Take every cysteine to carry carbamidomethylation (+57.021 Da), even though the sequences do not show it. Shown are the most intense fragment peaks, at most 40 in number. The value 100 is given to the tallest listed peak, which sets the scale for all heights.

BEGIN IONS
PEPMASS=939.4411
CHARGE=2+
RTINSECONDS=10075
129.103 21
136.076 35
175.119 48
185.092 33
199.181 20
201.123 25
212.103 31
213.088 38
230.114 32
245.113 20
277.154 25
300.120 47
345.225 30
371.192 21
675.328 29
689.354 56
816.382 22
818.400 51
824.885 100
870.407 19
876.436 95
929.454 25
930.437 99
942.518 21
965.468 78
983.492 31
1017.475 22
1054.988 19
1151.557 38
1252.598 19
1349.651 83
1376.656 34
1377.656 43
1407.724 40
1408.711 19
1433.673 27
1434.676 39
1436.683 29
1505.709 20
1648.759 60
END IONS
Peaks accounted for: 175.12 [y1] | 185.09 [internal-SP] | 212.10 [b2-H2O] | 213.09 [b2-NH3] | 230.11 [b2] | 345.23 [y3] | 689.35 [y7] | 818.40 [y8] | 824.89 [y15^2+] | 930.44 [parent-H2O^2+] | 965.47 [y9] | 1151.56 [y10] | 1648.76 [y15]
Proposed peptides:
1) QTPESPSWFEGTADAVR | fairly high, 90%
Modified residues: none
Elemental formula: C82H120N22O29
Monoisotopic mass: 1876.8592 Da
Matched intensity: 45%
Specificity: one end was not made by the enzyme
Order not shown by the fragments: Q1-T2, P3-S7, G11-D14, A15-V16

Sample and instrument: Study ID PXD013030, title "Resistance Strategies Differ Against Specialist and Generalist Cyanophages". The sample: organism: Synechococcus; treatment: cyanophage infection. Enzyme used for proteolysis: trypsin. The instrument was Q Exactive, and the fragmentation method was HCD.